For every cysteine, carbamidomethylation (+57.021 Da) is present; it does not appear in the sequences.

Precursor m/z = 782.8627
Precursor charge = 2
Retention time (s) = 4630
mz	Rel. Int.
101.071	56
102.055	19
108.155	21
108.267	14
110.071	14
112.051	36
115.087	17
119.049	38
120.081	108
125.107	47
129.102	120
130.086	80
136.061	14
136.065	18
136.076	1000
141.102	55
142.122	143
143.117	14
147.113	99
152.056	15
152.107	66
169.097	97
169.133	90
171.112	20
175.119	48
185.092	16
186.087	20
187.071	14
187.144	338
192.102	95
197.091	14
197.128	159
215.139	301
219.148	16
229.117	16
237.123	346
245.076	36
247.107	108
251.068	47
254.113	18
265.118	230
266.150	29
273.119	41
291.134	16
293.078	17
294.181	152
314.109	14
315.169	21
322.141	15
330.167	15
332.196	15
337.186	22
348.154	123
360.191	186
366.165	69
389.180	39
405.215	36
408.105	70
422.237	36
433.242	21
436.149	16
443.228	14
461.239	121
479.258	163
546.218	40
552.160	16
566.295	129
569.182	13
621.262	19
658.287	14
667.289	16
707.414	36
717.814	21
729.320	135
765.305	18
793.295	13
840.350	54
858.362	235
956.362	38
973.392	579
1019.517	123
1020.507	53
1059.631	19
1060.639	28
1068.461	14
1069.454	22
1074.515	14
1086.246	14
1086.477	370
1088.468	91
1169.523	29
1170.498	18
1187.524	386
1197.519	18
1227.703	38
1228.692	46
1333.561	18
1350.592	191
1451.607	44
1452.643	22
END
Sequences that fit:
1) LTYTLDEM(diox)SGQFK 90%
Calculated monoisotopic mass: 1563.7127 Da
Matched intensity: 78%
Bonds covered: 12 of 12
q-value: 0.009
Protein: 33kDa oxygen evolving protein of photosystem II (D9Q98_002581, A0A9D4TTL9)
Species: Chlorella vulgaris
Fragment annotation:
147.11	y1
294.18	y2
422.24	y3
566.30	y5
729.32	y6
858.36	y7
973.39	y8
1187.52	y10
1350.59	y11
1451.61	y12
215.14	b2
479.26	b4
1086.48	b9
129.10	y1-H2O
130.09	y1-NH3
405.22	y3-NH3
840.35	y7-H2O
956.36	y8-NH3
1069.45	y9-NH3
1169.52	y10-H2O
1170.50	y10-NH3
1333.56	y11-NH3
667.29	y11-NH3^2+
717.81	y12-NH3^2+
197.13	b2-H2O
360.19	b3-H2O
461.24	b4-H2O
1068.46	b9-H2O
187.14	a2
186.09	int. GQ
229.12	int. LD
237.12	int. TY-CO
245.08	int. DE
247.11	int. TY-H2O
251.07	int. M(diox)S
265.12	int. TY
273.12	int. SGQ
293.08	int. EM(diox)
330.17	int. TLD
348.15	int. TYT-H2O
366.17	int. TYT
408.11	int. DEM(diox)
436.15	int. M(diox)SGQ
101.07	Imm-Q
102.06	Imm-E
120.08	Imm-F
136.08	Imm-Y

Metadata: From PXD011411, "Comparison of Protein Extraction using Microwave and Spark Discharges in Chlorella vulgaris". Taxon: Chlorella vulgaris. The protease here was trypsin. Data were collected with HCD fragmentation on Q Exactive.